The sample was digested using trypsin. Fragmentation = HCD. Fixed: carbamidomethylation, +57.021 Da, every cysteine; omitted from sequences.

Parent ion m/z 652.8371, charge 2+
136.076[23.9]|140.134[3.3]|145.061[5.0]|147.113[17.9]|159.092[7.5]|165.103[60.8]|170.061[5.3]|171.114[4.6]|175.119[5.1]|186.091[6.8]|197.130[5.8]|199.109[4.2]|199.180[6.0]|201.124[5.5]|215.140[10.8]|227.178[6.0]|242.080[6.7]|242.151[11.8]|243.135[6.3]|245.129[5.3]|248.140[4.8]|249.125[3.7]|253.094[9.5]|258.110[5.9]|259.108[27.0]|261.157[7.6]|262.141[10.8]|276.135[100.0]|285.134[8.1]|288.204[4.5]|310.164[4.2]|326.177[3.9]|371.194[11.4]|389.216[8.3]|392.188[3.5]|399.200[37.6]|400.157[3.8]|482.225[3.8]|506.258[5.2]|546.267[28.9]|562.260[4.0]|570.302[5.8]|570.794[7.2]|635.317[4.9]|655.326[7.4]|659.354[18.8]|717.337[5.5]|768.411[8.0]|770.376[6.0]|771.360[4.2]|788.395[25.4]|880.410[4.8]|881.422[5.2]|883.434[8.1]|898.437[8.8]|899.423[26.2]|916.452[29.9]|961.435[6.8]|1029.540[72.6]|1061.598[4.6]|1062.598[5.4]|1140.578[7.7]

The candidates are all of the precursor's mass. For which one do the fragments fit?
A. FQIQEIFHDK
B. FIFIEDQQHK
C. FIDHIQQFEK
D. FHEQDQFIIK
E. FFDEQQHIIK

Pick A, FQIQEIFHDK.

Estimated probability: 99%
Interpreted peaks: y1 at 147.113; internal-EI-CO at 215.140; internal-QI at 242.151; internal-EI at 243.135; a2 at 248.140; internal-HD at 253.094; internal-QE at 258.110; b2-NH3 at 259.108; y2 at 262.141; b2 at 276.135; internal-FH at 285.134; internal-IQE at 371.194; b3 at 389.216; y3 at 399.200; y4 at 546.267; y9-H2O++ at 570.302; y9-NH3++ at 570.794; y5 at 659.354; y6-H2O at 770.376; y6-NH3 at 771.360; y6 at 788.395; y7-H2O at 898.437; y7-NH3 at 899.423; y7 at 916.452; y8 at 1029.540; y9-NH3 at 1140.578